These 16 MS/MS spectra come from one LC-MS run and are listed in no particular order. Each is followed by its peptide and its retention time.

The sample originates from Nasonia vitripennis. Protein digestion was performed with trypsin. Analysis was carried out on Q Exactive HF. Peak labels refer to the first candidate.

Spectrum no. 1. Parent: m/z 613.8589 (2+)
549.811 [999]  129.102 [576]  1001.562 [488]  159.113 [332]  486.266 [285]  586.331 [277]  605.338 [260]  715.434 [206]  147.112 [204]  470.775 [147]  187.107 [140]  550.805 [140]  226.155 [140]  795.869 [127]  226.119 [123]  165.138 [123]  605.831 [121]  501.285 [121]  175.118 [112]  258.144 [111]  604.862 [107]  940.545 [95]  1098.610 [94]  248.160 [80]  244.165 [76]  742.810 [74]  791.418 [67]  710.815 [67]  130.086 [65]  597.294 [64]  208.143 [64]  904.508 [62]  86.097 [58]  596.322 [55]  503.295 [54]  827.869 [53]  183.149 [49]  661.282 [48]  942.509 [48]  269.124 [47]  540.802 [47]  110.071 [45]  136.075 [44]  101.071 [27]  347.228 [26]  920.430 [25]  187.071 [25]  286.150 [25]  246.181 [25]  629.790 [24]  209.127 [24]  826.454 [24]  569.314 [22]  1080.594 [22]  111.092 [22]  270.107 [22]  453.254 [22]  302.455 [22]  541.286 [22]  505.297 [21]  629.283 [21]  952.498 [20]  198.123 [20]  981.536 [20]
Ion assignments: {"y10++": 549.811, "y1-H2O": 129.102, "y9": 1001.562, "precursor-NH3++": 605.338, "y1": 147.112, "b2": 226.155, "y9++": 501.285, "y10": 1098.610, "y7": 791.418, "y1-NH3": 130.086, "b2-H2O": 208.143, "y8": 904.508, "imm L/I": 86.097, "b10++": 540.802, "imm Q": 101.071, "y3": 347.228, "y2": 246.181, "b2-NH3": 209.127, "b10": 1080.594, "b9": 981.536}
Putative peptide: KPPLTSQQTVK - near certain, 99%
Elution time: 15.2 minutes

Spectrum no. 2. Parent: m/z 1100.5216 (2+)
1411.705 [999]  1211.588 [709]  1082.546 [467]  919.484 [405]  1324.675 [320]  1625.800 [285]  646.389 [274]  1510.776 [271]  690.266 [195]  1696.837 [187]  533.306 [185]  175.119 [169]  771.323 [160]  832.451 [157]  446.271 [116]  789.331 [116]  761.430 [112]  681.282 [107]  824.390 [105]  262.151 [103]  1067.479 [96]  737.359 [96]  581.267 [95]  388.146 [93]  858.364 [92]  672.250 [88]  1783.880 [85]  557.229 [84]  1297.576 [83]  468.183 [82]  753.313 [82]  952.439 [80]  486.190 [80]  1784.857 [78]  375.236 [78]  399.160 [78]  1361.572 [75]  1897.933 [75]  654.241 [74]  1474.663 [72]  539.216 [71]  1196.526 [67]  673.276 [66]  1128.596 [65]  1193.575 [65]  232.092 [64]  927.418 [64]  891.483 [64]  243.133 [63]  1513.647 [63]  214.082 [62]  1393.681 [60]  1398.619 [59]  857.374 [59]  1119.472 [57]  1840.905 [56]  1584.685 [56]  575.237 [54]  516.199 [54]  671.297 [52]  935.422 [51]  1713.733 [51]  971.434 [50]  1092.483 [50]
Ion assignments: {"y13": 1411.705, "y11": 1211.588, "y10": 1082.546, "y9": 919.484, "y12": 1324.675, "y15": 1625.800, "y6": 646.389, "y14": 1510.776, "b9": 690.266, "y16": 1696.837, "y5": 533.306, "y1": 175.119, "b10-H2O": 771.323, "y8": 832.451, "y4": 446.271, "b10": 789.331, "y2": 262.151, "b11-H2O": 858.364, "y17": 1783.880, "b8-H2O": 557.229, "b7-H2O": 486.190, "y3": 375.236, "b6-H2O": 399.160, "y19": 1897.933, "y11-H2O": 1193.575, "b3": 232.092, "IE internal": 243.133, "b3-H2O": 214.082, "y13-H2O": 1393.681, "y18": 1840.905, "b8": 575.237, "b12-H2O": 971.434}
Putative peptide: SSGAGGSADVSIEYSADLSALSR - near certain, 99%
Elution time: 88.7 minutes

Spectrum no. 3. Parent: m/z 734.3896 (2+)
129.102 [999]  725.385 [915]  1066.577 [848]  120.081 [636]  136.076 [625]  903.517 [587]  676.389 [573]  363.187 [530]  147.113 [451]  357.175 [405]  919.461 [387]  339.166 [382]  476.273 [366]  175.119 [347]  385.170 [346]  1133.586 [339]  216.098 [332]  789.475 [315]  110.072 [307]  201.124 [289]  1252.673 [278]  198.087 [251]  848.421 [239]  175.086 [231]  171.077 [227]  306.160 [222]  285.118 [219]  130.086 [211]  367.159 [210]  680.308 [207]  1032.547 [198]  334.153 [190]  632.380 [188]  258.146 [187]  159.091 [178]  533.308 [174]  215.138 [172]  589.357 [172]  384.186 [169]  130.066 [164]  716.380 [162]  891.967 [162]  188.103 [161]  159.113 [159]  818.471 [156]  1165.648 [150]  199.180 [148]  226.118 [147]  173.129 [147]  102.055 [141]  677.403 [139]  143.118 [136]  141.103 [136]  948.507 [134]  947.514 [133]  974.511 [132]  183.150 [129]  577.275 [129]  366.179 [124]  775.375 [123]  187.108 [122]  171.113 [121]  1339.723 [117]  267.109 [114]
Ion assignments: {"y1-H2O": 129.102, "precursor-H2O++": 725.385, "y9": 1066.577, "imm Y": 136.076, "y8": 903.517, "y6": 676.389, "y3": 363.187, "y1": 147.113, "y4": 476.273, "b4-NH3": 385.170, "b2": 216.098, "y7": 789.475, "LS internal": 201.124, "y11": 1252.673, "b2-H2O": 198.087, "b3-H2O": 285.118, "y1-NH3": 130.086, "y2-H2O": 258.146, "y5": 589.357, "b4-H2O": 384.186, "a2": 188.103, "SV-CO internal": 159.113, "y10": 1165.648, "LS-CO internal": 173.129, "imm E": 102.055, "SV internal": 187.108, "y12": 1339.723}
Putative peptide: QSSVYNLSILSEK - near certain, 99%
Elution time: 66.5 minutes

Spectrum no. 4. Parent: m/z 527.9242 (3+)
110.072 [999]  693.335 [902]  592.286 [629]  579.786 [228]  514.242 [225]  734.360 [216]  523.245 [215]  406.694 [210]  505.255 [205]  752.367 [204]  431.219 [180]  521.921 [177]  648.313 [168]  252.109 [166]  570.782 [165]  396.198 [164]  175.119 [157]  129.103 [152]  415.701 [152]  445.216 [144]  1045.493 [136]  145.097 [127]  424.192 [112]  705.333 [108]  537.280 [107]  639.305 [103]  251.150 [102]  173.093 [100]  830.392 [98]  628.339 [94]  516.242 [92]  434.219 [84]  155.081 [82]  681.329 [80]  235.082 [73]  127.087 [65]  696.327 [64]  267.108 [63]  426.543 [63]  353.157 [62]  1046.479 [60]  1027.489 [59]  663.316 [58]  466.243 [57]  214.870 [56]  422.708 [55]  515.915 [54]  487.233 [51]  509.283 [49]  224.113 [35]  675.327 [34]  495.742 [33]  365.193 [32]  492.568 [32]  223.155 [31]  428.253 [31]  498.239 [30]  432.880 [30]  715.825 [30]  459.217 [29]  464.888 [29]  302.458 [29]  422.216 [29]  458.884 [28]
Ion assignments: {"imm H": 110.072, "y6": 693.335, "y5": 592.286, "y11++": 579.786, "y10-H2O++": 514.242, "b8-H2O": 734.360, "y10++": 523.245, "y7-H2O++": 406.694, "y4": 505.255, "b8": 752.367, "precursor-H2O+++": 521.921, "y12++": 648.313, "NH internal": 252.109, "y11-H2O++": 570.782, "a4": 396.198, "y1": 175.119, "y7++": 415.701, "b9++": 445.216, "y10": 1045.493, "a2": 145.097, "b4": 424.192, "y13++": 705.333, "b5": 537.280, "y12-H2O++": 639.305, "HL internal": 251.150, "b2": 173.093, "y7": 830.392, "y3": 434.219, "b2-H2O": 155.081, "b7": 681.329, "y13-H2O++": 696.327, "TNH internal": 353.157, "b7-H2O": 663.316, "TNHL internal": 466.243, "b10-NH3++": 487.233, "a5": 509.283, "NH-CO internal": 224.113, "y6-H2O": 675.327, "b10++": 495.742, "NHL internal": 365.193, "HL-CO internal": 223.155, "NHLG internal": 422.216}
Putative peptide: ATNHLGSAHTSAC(cam)VR - near certain, 99%
Elution time: 12.6 minutes

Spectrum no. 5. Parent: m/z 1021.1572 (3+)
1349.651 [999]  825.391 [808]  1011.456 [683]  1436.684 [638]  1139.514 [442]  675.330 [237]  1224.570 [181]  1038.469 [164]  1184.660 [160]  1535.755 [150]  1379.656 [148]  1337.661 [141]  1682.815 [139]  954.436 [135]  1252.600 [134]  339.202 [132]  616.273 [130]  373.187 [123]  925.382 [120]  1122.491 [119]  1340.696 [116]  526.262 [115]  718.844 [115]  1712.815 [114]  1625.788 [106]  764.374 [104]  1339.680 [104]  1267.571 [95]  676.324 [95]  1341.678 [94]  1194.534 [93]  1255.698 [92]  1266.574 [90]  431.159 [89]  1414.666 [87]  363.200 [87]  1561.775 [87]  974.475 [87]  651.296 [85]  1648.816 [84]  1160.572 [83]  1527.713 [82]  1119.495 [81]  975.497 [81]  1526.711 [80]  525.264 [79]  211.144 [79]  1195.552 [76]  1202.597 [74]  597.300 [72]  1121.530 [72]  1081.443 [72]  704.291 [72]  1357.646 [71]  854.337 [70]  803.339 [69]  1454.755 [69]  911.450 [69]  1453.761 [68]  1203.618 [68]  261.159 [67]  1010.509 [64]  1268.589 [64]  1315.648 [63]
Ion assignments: {"y12": 1349.651, "y7": 825.391, "y9": 1011.456, "y13": 1436.684, "y10": 1139.514, "y12++": 675.330, "b22-NH3++": 1224.570, "y14": 1535.755, "b12": 1379.656, "y15": 1682.815, "y8": 954.436, "y11": 1252.600, "PIQ internal": 339.202, "b6": 616.273, "PFQ internal": 373.187, "y10-NH3": 1122.491, "y4": 526.262, "y13++": 718.844, "b15": 1712.815, "b14": 1625.788, "b11 13C": 1267.571, "b11": 1266.574, "PEGM(ox) internal": 431.159, "y3": 363.200, "PFQMF internal": 651.296, "b15-CH4SO": 1648.816, "b13 13C": 1527.713, "b10": 1119.495, "b13": 1526.711, "PIQGE internal": 525.264, "PI internal": 211.144, "y5": 597.300, "FI internal": 261.159, "b12-CH4SO": 1315.648}
Putative peptide: GKPEGM(ox)PFQMFIFVSPIQGEPMAYTSR - very likely, 95%
Elution time: 84.3 minutes

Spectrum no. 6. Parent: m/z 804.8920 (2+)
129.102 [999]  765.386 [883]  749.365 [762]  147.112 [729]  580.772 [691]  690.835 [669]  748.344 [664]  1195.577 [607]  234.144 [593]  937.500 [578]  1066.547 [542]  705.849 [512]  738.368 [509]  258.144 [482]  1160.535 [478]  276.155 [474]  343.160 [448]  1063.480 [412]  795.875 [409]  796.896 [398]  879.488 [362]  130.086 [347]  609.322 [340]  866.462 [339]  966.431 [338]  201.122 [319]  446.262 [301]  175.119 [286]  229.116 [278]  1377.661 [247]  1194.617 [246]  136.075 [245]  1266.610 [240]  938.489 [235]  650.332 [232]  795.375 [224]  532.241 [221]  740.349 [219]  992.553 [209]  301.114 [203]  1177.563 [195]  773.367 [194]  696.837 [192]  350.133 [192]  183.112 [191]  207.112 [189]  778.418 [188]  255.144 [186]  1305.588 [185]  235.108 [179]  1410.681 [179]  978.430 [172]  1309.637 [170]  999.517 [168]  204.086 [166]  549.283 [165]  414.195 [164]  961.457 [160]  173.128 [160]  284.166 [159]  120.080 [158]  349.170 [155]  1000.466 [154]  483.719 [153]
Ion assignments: {"y1-H2O": 129.102, "y1": 147.112, "y12++": 690.835, "y13++": 748.344, "y10": 1195.577, "y8": 937.500, "y9": 1066.547, "y6": 738.368, "y2-H2O": 258.144, "y2": 276.155, "b3": 343.160, "precursor-H2O++": 795.875, "y1-NH3": 130.086, "y5": 609.322, "y7": 866.462, "a2": 201.122, "y4": 446.262, "b2": 229.116, "imm Y": 136.075, "y11": 1266.610, "DNA internal": 301.114, "y10-H2O": 1177.563, "EYG internal": 350.133, "b4": 414.195, "b9": 1000.466}
Putative peptide: IDNAEEAKEYGIEK - near certain, 99%
Elution time: 31.3 minutes

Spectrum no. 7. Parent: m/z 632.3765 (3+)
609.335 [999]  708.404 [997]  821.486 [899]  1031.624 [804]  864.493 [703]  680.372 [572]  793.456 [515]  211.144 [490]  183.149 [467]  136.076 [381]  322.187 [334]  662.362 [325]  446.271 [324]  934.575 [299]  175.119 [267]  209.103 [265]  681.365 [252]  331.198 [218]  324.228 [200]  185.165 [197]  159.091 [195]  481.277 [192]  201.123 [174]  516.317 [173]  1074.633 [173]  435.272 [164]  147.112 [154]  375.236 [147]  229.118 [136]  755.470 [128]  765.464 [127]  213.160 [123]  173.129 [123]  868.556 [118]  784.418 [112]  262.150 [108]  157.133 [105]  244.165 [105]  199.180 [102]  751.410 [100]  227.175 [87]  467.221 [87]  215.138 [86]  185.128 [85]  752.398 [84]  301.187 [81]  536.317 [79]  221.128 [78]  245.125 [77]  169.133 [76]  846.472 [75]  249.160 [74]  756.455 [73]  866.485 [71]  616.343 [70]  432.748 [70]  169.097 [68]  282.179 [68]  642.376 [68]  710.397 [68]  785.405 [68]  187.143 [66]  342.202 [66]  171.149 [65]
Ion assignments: {"y5": 609.335, "y6": 708.404, "y7": 821.486, "y9": 1031.624, "b9": 864.493, "b7": 680.372, "b8": 793.456, "PL internal": 211.144, "PL-CO internal": 183.149, "imm Y": 136.076, "b3": 322.187, "b7-H2O": 662.362, "y4": 446.271, "y8": 934.575, "y1": 175.119, "b2": 209.103, "PLI internal": 324.228, "IV-CO internal": 185.165, "b10++": 481.277, "IS internal": 201.123, "y9++": 516.317, "b11": 1074.633, "b4": 435.272, "y3": 375.236, "a8": 765.464, "IV internal": 213.160, "IS-CO internal": 173.129, "y2": 262.150, "IA-CO internal": 157.133, "II-CO internal": 199.180, "II internal": 227.175, "IT internal": 215.138, "IA internal": 185.128, "b5": 536.317, "y2-NH3": 245.125, "b9++": 432.748, "AP internal": 169.097, "IAP internal": 282.179, "IT-CO internal": 187.143}
Putative peptide: AHIITSGIAPLIVYAISR - near certain, 99%
Elution time: 83.8 minutes

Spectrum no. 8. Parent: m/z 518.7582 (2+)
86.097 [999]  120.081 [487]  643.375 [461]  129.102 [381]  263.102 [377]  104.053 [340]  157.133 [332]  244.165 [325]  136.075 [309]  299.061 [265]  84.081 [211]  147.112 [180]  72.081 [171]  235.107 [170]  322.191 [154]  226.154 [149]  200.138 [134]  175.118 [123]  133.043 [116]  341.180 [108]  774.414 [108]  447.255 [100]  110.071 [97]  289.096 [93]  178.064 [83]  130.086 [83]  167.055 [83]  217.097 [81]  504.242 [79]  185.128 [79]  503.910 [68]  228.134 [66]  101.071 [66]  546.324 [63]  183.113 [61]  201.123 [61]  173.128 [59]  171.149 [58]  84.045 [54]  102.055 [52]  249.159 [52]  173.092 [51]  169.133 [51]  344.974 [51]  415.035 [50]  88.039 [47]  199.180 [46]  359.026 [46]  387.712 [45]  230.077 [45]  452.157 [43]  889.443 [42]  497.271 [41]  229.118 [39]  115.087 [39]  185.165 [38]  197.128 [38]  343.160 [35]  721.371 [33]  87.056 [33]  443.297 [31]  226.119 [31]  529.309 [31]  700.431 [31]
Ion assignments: {"imm F": 120.081, "y7": 643.375, "y1-H2O": 129.102, "b2": 263.102, "imm M": 104.053, "imm K-NH3": 84.081, "y1": 147.112, "imm V": 72.081, "a2": 235.107, "y7++": 322.191, "y2-H2O": 200.138, "y8": 774.414, "y5": 447.255, "y1-NH3": 130.086, "y6": 546.324, "y2-NH3": 201.123, "imm D": 88.039, "y8++": 387.712, "y9": 889.443, "PVGTAA internal": 497.271}
Putative peptide: FDMPVGTAAK - near certain, 99%
Elution time: 46.2 minutes

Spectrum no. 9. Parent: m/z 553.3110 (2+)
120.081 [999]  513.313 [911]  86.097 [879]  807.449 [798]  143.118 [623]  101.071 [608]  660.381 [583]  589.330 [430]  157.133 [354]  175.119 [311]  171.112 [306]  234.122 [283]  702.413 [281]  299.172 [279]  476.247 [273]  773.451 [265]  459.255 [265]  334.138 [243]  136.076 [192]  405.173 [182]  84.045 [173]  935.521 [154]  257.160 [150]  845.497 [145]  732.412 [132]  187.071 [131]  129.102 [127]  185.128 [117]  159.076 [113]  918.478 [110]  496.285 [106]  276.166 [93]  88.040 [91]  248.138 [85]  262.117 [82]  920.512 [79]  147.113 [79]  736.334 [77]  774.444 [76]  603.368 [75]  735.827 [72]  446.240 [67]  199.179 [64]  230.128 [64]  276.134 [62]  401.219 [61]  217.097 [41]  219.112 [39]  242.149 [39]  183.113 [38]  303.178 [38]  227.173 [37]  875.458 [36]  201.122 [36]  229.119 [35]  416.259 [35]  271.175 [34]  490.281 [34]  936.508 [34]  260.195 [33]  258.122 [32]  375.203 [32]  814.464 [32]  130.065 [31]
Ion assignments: {"imm F": 120.081, "y4": 513.313, "imm L/I": 86.097, "y6": 807.449, "a2": 143.118, "imm Q": 101.071, "y5": 660.381, "y1": 175.119, "b2": 171.112, "b3": 299.172, "imm Q-NH3": 84.045, "y4++": 257.160, "y7-NH3": 918.478, "y4-NH3": 496.285, "QF-CO internal": 248.138, "b4": 446.240, "QF internal": 276.134, "LQ internal": 242.149, "y2": 303.178, "y3": 416.259, "a3": 271.175}
Putative peptide: GLQFFPLQR - near certain, 99%
Probably co-isolated: NFLELTELK, 2+, precursor 553.81. Ions: y1 147.113, y2 260.195, b2 262.117, b3 375.203, y5 603.368, y6 732.412, y7 845.497
Elution time: 76.3 minutes

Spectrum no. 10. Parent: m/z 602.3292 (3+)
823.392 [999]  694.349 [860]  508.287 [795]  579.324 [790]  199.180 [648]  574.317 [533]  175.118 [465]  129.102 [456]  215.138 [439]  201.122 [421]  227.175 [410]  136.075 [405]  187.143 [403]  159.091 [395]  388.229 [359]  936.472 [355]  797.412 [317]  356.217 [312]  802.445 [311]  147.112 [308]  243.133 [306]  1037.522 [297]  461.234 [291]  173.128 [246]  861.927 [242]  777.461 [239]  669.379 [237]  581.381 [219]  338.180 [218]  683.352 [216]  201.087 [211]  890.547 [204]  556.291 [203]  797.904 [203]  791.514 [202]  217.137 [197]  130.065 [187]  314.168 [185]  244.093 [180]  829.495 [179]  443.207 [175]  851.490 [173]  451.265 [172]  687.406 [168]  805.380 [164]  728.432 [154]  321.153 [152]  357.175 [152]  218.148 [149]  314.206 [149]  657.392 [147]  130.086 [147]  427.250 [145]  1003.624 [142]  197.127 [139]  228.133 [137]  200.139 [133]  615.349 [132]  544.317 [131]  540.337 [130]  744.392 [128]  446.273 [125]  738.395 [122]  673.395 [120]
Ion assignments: {"y7": 823.392, "y6": 694.349, "y4": 508.287, "y5": 579.324, "a2": 199.180, "y1": 175.118, "TL internal": 215.138, "b2": 227.175, "imm Y": 136.075, "TL-CO internal": 187.143, "y8": 936.472, "b3": 356.217, "LE internal": 243.133, "y9": 1037.522, "b6": 669.379, "y2": 338.180, "AE internal": 201.087, "EIA internal": 314.168, "DAG internal": 244.093, "b8-H2O": 851.490, "y3": 451.265, "y7-H2O": 805.380, "y2-NH3": 321.153, "DAGL internal": 357.175, "LEIA internal": 427.250, "TL-H2O internal": 197.127, "b5": 540.337}
Putative peptide: ILEIAEVTLEDAGLYR - near certain, 99%
Probably co-isolated: SLLLLNYLVR, 2+, precursor 602.38. Ions: b2 201.122, b3 314.206, y6 777.461, y7 890.547, y8 1003.624
Elution time: 85.8 minutes

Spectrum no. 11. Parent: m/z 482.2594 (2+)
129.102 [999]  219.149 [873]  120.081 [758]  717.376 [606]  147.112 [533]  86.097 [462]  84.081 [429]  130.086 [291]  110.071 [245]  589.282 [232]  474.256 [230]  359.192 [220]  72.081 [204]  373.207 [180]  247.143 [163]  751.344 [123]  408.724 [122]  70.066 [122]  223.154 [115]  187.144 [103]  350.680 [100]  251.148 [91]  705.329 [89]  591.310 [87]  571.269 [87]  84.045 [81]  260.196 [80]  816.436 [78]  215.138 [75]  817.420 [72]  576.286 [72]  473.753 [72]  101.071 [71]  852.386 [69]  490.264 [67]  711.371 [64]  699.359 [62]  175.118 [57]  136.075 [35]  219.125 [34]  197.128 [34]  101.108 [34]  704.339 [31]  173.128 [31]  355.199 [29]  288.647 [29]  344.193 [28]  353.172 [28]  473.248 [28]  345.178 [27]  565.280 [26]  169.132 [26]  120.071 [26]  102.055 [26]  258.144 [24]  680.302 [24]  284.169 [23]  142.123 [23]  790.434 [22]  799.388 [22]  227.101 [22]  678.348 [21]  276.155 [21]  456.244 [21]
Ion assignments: {"y1-H2O": 129.102, "a2": 219.149, "imm F": 120.081, "y6": 717.376, "y1": 147.112, "imm K-NH3": 84.081, "y1-NH3": 130.086, "y5": 589.282, "y4": 474.256, "y6++": 359.192, "imm V": 72.081, "y3": 373.207, "b2": 247.143, "y7++": 408.724, "imm P": 70.066, "y6-NH3++": 350.680, "b5": 591.310, "y5-H2O": 571.269, "imm E-H2O": 84.045, "y7": 816.436, "precursor-NH3++": 473.753, "b4": 490.264, "y6-H2O": 699.359, "imm K": 101.108, "y3-H2O": 355.199, "precursor-H2O++": 473.248, "KDT internal": 345.178, "imm E": 102.055, "y2-H2O": 258.144, "b7-H2O": 799.388, "PE internal": 227.101, "y2": 276.155, "y4-H2O": 456.244}
Putative peptide: FVKDTPEK - near certain, 99%
Elution time: 11.6 minutes

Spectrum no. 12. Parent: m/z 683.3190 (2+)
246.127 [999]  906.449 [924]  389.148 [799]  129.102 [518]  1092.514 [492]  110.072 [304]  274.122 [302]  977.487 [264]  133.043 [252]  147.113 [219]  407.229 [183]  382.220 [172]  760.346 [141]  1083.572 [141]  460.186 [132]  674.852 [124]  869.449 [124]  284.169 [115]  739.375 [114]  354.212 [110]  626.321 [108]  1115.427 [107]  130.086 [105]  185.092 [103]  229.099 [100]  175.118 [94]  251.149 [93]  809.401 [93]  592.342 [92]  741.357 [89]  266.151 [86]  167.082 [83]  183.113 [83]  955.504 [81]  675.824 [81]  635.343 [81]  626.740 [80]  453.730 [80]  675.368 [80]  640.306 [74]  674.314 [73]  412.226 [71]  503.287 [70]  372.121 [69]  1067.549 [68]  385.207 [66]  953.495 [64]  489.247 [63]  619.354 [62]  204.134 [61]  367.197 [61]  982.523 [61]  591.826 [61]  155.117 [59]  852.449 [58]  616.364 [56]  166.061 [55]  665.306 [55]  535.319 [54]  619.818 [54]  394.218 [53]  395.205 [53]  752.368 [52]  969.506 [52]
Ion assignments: {"a2": 246.127, "y8": 906.449, "b3": 389.148, "y1-H2O": 129.102, "y10": 1092.514, "b2": 274.122, "y9": 977.487, "a1": 133.043, "y1": 147.113, "b4": 460.186, "y1-NH3": 130.086, "y7": 809.401, "y5": 592.342, "y8++": 453.730, "precursor-H2O++": 674.314, "y9++": 489.247, "y4": 535.319, "y6": 752.368}
Putative peptide: C(cam)LDAPGC(cam)GPYKK - near certain, 99%
Probably co-isolated: PSVTLKDVDQHK, 2+, precursor 683.87. Ions: b2 185.092, y2 284.169, b4 385.207, y5 626.321, y6 741.357, y7 869.449, b9 955.504, b10 1083.572
Elution time: 22.7 minutes

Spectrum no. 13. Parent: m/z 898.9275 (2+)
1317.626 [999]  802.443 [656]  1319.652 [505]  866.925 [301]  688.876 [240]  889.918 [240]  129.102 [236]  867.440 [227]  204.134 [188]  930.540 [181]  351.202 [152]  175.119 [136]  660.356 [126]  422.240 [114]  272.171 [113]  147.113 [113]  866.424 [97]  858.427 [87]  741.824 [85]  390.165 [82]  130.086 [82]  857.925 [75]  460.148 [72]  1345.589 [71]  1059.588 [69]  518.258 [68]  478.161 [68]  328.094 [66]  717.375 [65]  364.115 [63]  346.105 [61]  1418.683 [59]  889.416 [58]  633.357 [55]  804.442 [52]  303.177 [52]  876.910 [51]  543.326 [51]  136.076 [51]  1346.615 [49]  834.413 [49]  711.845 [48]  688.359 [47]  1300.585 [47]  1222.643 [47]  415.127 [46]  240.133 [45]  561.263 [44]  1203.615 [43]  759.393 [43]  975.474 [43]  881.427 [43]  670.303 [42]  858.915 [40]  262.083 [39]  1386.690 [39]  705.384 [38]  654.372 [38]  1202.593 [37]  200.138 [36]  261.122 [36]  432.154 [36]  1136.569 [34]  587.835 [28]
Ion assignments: {"y8": 802.443, "precursor-CH4SO++": 866.925, "precursor-H2O++": 889.918, "y1-H2O": 129.102, "y2": 204.134, "y9": 930.540, "y3": 351.202, "y12++": 660.356, "y4": 422.240, "y1": 147.113, "PYE internal": 390.165, "y1-NH3": 130.086, "b4-H2O": 460.148, "y10": 1059.588, "PYEK internal": 518.258, "b4": 478.161, "y13++": 717.375, "b3": 364.115, "b3-H2O": 346.105, "imm Y": 136.076, "y15++": 834.413, "y7-NH3": 688.359, "y11": 1222.643, "y7": 705.384}
Putative peptide: ESM(ox)NPYEKPPSVAFGK - near certain, 99%
Elution time: 42.0 minutes

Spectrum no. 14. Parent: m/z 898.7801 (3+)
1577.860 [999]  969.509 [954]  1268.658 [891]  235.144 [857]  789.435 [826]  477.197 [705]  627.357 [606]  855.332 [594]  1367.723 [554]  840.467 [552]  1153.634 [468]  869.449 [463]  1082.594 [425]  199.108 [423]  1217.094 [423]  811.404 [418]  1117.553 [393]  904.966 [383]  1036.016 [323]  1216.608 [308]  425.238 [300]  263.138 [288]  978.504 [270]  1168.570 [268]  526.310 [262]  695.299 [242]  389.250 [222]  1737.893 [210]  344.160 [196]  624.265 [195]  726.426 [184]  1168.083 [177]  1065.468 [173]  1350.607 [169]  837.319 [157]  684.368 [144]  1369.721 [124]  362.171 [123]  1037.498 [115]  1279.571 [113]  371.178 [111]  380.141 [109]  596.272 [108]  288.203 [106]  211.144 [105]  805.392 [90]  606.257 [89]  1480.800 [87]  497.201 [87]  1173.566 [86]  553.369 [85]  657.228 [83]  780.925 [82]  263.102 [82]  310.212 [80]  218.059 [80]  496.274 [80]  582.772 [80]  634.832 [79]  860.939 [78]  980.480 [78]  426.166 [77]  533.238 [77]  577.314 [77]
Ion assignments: {"y14": 1577.860, "y8": 969.509, "y11": 1268.658, "a2": 235.144, "y14++": 789.435, "PTYD internal": 477.197, "y5": 627.357, "y12": 1367.723, "y7": 840.467, "y10": 1153.634, "y15++": 869.449, "y9": 1082.594, "PT internal": 199.108, "y21+++": 811.404, "y19++": 1117.553, "y16++": 904.966, "y18++": 1036.016, "y21++": 1216.608, "PIVD internal": 425.238, "b2": 263.138, "y17++": 978.504, "y4": 526.310, "PTYDFA internal": 695.299, "y3": 389.250, "y15": 1737.893, "YPT-H2O internal": 344.160, "PTYDF internal": 624.265, "y6": 726.426, "y20++": 1168.083, "y12++": 684.368, "YPT internal": 362.171, "y2": 288.203, "PI internal": 211.144, "y13": 1480.800, "YDFA internal": 497.201, "y14-NH3++": 780.925, "DF internal": 263.102, "PIV internal": 310.212, "PIVDA internal": 496.274, "y11++": 634.832, "y15-NH3++": 860.939, "YDF internal": 426.166, "y10++": 577.314}
Putative peptide: VYPTYDFAC(cam)PIVDAIENVTHTLR - near certain, 99%
Elution time: 90.3 minutes

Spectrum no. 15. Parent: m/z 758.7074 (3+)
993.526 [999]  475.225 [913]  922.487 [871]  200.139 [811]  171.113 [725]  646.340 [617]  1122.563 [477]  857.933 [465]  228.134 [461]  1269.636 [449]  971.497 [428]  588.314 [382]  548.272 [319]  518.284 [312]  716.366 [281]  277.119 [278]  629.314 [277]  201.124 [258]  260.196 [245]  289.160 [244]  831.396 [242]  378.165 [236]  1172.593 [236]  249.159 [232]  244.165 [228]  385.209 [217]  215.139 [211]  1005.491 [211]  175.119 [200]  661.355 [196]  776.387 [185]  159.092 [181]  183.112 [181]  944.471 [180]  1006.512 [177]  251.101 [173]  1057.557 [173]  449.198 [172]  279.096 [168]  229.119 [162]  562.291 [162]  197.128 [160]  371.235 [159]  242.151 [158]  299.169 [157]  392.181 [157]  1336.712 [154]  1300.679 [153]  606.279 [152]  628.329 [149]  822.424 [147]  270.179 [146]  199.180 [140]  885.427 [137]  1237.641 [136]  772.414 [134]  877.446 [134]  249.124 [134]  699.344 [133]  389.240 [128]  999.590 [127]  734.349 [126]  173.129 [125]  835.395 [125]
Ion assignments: {"y8": 993.526, "y7": 922.487, "b2": 171.113, "y5": 646.340, "y9": 1122.563, "y10": 1269.636, "b5": 548.272, "y4": 518.284, "FE internal": 277.119, "y5-NH3": 629.314, "ID-CO internal": 201.124, "y2": 260.196, "VDY internal": 378.165, "b4": 385.209, "b9": 1005.491, "b6": 661.355, "b7": 776.387, "DY-CO internal": 251.101, "DY internal": 279.096, "ID internal": 229.119, "LQ internal": 242.151, "DYI internal": 392.181, "y5-H2O": 628.329, "b3": 270.179, "FE-CO internal": 249.124, "y11++": 699.344, "y3": 389.240}
Putative peptide: AVVDYIDTQFEAYLQEELK - near certain, 99%
Elution time: 89.1 minutes

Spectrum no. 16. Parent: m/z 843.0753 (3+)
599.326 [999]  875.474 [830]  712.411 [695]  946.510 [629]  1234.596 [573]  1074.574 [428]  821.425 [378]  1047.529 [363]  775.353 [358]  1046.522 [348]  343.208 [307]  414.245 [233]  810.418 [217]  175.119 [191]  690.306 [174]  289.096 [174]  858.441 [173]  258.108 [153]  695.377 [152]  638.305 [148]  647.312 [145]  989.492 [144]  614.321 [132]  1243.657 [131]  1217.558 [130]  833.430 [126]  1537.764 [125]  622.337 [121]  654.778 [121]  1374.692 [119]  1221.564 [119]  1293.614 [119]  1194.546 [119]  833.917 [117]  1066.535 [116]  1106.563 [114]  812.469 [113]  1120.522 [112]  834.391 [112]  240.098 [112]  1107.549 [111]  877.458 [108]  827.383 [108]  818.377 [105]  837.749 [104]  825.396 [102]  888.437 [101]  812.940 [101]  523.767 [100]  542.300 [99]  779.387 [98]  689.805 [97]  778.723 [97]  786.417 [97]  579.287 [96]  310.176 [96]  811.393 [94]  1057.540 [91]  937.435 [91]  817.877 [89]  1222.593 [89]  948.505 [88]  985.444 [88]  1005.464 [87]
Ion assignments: {"y6": 599.326, "y8": 875.474, "y7": 712.411, "y9": 946.510, "y11": 1234.596, "y10": 1074.574, "y3": 343.208, "y4": 414.245, "y1": 175.119, "C(cam)Q internal": 289.096, "b7-H2O": 858.441, "b2": 258.108, "b6-H2O": 695.377, "b11-H2O++": 638.305, "b11++": 647.312, "b5": 614.321, "b11": 1293.614, "b10": 1194.546, "b2-H2O": 240.098, "b14-H2O++ 13C": 818.377, "y5": 542.300, "y10-NH3": 1057.540, "b14-H2O++": 817.877, "b8-H2O": 1005.464}
Putative peptide: EQVKEVYM(ox)GNVC(cam)QAYLGQAPAR - near certain, 99%
Elution time: 48.9 minutes